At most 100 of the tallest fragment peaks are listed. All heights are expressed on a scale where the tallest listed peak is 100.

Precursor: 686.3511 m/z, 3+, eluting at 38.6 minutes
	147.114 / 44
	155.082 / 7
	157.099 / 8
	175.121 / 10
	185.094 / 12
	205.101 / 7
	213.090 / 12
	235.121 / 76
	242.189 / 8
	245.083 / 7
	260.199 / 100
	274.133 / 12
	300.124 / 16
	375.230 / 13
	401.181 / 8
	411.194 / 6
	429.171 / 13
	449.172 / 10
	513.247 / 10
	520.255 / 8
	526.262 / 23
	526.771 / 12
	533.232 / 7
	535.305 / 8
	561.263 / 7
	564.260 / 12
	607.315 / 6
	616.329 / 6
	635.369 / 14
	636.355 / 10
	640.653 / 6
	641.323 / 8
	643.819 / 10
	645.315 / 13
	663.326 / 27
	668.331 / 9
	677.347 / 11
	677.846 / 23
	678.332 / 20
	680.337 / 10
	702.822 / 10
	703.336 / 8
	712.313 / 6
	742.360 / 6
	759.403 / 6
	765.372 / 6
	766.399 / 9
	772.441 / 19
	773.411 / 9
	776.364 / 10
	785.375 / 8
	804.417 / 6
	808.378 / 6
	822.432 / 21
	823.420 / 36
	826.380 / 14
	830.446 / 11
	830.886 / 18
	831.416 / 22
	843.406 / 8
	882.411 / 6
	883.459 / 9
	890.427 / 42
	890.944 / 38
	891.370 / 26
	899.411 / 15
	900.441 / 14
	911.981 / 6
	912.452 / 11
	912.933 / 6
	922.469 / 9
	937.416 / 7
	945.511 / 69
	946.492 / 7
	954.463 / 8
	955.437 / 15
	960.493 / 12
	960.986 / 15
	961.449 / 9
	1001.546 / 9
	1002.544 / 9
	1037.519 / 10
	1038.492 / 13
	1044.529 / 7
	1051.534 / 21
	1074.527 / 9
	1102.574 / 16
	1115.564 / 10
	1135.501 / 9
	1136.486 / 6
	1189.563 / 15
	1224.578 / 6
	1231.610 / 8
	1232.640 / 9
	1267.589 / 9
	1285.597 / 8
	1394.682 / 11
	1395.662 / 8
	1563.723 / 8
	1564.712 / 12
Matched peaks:
147.114,y1+ +K
260.199,y2+ +I
375.230,y3+ +D
635.369,y5+ +FI
772.441,y6+ +H
1001.546,y8+ +TQ
1102.574,y9+ +T
616.329,y10++ +E
1394.682,y11+ +Y
804.417,y14++ +GGV
960.493,y18++
235.121,b2+ +HP
564.260,b7+
663.326,b8+ +V
826.380,b9+ +Y
955.437,b10+ +E
1285.597,b13+ +TTQ
785.375,b15++ +HF
899.411,b17++ +ID
242.189,y2-H2O+
883.459,y7-NH3+
607.315,y10-H2O++
831.416,y15-NH3++
274.133,b3-H2O+
645.315,b8-H2O+
808.378,b9-H2O+
937.416,b10-H2O+
1038.492,b11-H2O+
1267.589,b13-H2O+
702.822,b14-H2O++
776.364,b15-H2O++
890.427,b17-H2O++
680.337,prec-H2O+++
513.247,int. HFID
1002.544,y8+ iso1
Assignment: HPGSAGGVYETTQHFIDIK
Estimated confidence: 99%
Formula: C92H137N25O29
Theoretical neutral mass: 2056.0014 Da
Explained intensity: 44%
Bonds covered: 14 of 18
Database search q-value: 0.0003
Protein's organism: Homo sapiens
Observed mass: 2056.031 Da
Order not fixed by the main ion series: G3-A5, T12-Q13

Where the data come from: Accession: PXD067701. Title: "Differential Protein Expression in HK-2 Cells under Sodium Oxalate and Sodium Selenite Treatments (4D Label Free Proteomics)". Sample organism: Homo sapiens. Sample conditions: strain: HK-2; material: cells; treatment: sodium oxalate. Enzyme: trypsin. The measurements used Q Exactive as the mass spectrometer and HCD for fragmentation.